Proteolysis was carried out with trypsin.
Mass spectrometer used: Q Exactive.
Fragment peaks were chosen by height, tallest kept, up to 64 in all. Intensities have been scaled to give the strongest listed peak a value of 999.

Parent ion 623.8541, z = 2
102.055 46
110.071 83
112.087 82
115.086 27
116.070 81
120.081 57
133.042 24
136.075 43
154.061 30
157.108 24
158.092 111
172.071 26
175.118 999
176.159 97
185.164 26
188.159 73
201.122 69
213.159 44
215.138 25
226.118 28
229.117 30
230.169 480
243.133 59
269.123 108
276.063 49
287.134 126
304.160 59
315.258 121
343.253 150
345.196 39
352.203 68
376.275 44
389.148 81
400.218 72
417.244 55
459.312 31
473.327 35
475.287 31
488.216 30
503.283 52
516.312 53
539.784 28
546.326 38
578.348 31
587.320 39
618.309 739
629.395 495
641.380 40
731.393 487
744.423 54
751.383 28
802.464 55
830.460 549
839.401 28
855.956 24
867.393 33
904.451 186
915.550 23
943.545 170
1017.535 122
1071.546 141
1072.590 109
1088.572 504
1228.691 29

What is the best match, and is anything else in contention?
(+229.16)-LC(+57.02)DIVIER
Confidence: 99%

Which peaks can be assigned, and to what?
imm E 102.055
imm R-NH3 112.087
imm C(cam) 133.042
y1-H2O 157.108
y1-NH3 158.092
y1 175.118
int(IV-CO) 185.164
int(DI-CO) 201.122
int(IV) 213.159
int(IE-CO) 215.138
int(DI) 229.117
cleaved tag 230.169
int(IE) 243.133
int(C(+57.02)D) 276.063
y2-NH3 287.134
y2 304.160
a1 315.258
b1 343.253
int(C(+57.02)DI) 389.148
y3-NH3 400.218
y3 417.244
a2 475.287
int(C(+57.02)DIV) 488.216
b2 503.283
y4 516.312
b3 618.309
y5 629.395
b4 731.393
y6 744.423
a5 802.464
b5 830.460
y7 904.451
a6 915.550
b6 943.545
b7 1072.590